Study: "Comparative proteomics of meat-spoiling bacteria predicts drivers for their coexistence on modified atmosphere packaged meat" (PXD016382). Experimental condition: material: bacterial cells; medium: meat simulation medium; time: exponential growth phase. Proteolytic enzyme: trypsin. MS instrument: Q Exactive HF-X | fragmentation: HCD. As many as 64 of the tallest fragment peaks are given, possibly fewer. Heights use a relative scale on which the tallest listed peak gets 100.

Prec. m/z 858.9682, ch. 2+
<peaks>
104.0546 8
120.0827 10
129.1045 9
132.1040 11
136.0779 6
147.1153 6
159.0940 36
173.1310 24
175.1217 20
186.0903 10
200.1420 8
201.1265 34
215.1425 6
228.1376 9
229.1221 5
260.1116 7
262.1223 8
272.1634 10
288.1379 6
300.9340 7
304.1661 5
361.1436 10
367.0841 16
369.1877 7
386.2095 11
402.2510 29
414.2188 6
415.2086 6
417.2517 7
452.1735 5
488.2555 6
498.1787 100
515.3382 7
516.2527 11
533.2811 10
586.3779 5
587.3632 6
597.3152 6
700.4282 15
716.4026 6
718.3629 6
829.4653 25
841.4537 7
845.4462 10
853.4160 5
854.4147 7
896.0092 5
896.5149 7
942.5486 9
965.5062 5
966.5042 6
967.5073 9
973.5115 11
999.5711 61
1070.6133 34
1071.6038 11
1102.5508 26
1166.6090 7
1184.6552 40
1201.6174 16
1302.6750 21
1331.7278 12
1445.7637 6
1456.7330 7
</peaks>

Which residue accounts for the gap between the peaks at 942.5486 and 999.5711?
The residue mass of glycine (G) is 57.0215, which matches the gap of 57.0225.

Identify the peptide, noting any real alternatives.
SLANFNAGLENAIGGIR
Estimated confidence: almost certain, 99%

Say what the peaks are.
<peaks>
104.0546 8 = ?
120.0827 10 = F immonium
129.1045 9 = ?
132.1040 11 = ?
136.0779 6 = ?
147.1153 6 = ?
159.0940 36 = ?
173.1310 24 = a2
175.1217 20 = y1
186.0903 10 = int(AN)
200.1420 8 = ?
201.1265 34 = b2
215.1425 6 = ?
228.1376 9 = int(IGG)
229.1221 5 = ?
260.1116 7 = ?
262.1223 8 = int(NF)
272.1634 10 = b3
288.1379 6 = ?
300.9340 7 = ?
304.1661 5 = ?
361.1436 10 = ?
367.0841 16 = ?
369.1877 7 = ?
386.2095 11 = b4
402.2510 29 = y4
414.2188 6 = ?
415.2086 6 = ?
417.2517 7 = ?
452.1735 5 = ?
488.2555 6 = ?
498.1787 100 = ?
515.3382 7 = y5
516.2527 11 = b5-NH3
533.2811 10 = b5
586.3779 5 = y6
587.3632 6 = ?
597.3152 6 = ?
700.4282 15 = ?
716.4026 6 = ?
718.3629 6 = b7
829.4653 25 = y8
841.4537 7 = ?
845.4462 10 = ?
853.4160 5 = ?
854.4147 7 = ?
896.0092 5 = ?
896.5149 7 = ?
942.5486 9 = y9
965.5062 5 = ?
966.5042 6 = ?
967.5073 9 = ?
973.5115 11 = ?
999.5711 61 = y10
1070.6133 34 = y11
1071.6038 11 = ?
1102.5508 26 = ?
1166.6090 7 = ?
1184.6552 40 = y12
1201.6174 16 = ?
1302.6750 21 = ?
1331.7278 12 = y13
1445.7637 6 = y14
1456.7330 7 = ?
</peaks>

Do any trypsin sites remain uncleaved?
Missed sites: 0.

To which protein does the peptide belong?
Putative ABC lipid transporter (ATP-binding protein) (ywjA, A0A2X0S8B6, Brochothrix thermosphacta), residues 188 to 204; the same sequence is also encoded elsewhere (other genes: 1).